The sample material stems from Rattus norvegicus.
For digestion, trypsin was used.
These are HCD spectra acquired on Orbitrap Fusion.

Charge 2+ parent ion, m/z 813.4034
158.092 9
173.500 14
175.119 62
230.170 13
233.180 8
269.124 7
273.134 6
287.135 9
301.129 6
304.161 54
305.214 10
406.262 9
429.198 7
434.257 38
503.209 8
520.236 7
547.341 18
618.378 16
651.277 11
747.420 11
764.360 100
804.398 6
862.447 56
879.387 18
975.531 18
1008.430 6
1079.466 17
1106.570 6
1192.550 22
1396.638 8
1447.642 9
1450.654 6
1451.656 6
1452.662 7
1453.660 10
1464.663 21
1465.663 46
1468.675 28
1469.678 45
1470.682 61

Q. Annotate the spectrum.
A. 175.12 y1; 304.16 y2; 520.24 y4; 651.28 y5; 764.36 y6; 879.39 y7; 1008.43 y8; 1079.47 y9; 1192.55 y10; 434.26 b1; 547.34 b2; 618.38 b3; 747.42 b4; 862.45 b5; 975.53 b6; 1106.57 b7; 158.09 y1-NH3; 287.14 y2-NH3; 503.21 y4-NH3; 406.26 a1; 804.40 precursor-H2O++; 429.20 int. LAED; 305.21 intact tag

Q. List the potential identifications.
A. {"(tmtpro)-ELAEDIMSEER": "secure"}

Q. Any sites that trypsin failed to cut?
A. No, none.

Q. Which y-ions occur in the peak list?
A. y1, y2, y4, y5, y6, y7, y8, y9 and y10.

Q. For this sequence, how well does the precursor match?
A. The calculated m/z is 813.4042, so the error is -1.0 ppm.

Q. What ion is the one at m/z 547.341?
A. The peak at m/z 547.341 is the ion b2, which here means the first 2 residues (EL), charge 1+.